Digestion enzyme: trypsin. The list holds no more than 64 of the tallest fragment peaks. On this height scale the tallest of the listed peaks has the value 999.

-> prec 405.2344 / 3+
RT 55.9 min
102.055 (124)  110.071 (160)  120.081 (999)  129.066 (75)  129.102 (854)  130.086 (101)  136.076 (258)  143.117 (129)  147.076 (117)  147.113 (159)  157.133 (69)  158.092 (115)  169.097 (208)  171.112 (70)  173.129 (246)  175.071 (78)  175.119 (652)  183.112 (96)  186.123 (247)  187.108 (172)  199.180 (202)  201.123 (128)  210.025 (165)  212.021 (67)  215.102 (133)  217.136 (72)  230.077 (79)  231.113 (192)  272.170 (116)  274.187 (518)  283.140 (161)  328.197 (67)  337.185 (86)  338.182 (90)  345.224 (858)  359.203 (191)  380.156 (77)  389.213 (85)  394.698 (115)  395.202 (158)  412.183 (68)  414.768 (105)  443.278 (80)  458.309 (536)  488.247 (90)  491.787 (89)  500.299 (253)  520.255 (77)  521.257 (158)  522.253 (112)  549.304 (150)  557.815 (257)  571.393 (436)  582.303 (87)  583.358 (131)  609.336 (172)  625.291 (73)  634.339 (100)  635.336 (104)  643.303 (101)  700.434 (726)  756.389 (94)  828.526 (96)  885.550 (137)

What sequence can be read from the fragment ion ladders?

For precursor m/z 405.2344 and charge 3+: neutral mass 1212.681 Da.

Reading from the C-terminal end, the y series starts at water plus a proton (19.018):
y1 175.119: +156.101 = R
y2 274.187: +99.068 = V
y3 345.224: +71.037 = A
y4 458.309: +113.085 = L/I
y5 571.393: +113.084 = L/I
y6 700.434: +129.041 = E
y7 828.526: +128.092 = K
y8 885.550: +57.024 = G
How far from the last y ion to MH+? 328.14 = a stretch that the mass alone does not identify

b series read N-terminus first; origin at a proton (1.007):
b2 215.102: +214.095 = a gap consistent with D + V
b(n) 643.303: +428.201 = a stretch that the mass alone does not identify
b(n) 756.389: +113.086 = L/I

Between the cleavages of b 215.102 and y 885.550, by the precursor mass: 114.04 = N

Putting the steps together: (214.095 Da)NGKELLAVR. This is not a full sequence. Each L may be isoleucine.

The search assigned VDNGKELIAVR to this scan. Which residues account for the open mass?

Gap 214.095 -> VD (214.095)
The whole peptide comes to 1212.683 Da, against 1212.681 measured.

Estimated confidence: confident
Peak identities: {"175.119": "y1", "274.187": "y2", "345.224": "y3", "458.309": "y4", "571.393": "y5", "700.434": "y6", "828.526": "y7", "414.768": "y7++", "885.550": "y8", "443.278": "y8++", "500.299": "y9++", "557.815": "y10++", "215.102": "b2", "643.303": "b6", "756.389": "b7", "158.092": "y1-NH3", "328.197": "y3-NH3", "491.787": "y9-NH3++", "549.304": "y10-NH3++", "625.291": "b6-H2O", "187.108": "a2", "143.117": "int(AV-CO)", "171.112": "int(AV)", "186.123": "int(GK)", "230.077": "int(DN)", "102.055": "immonium E"}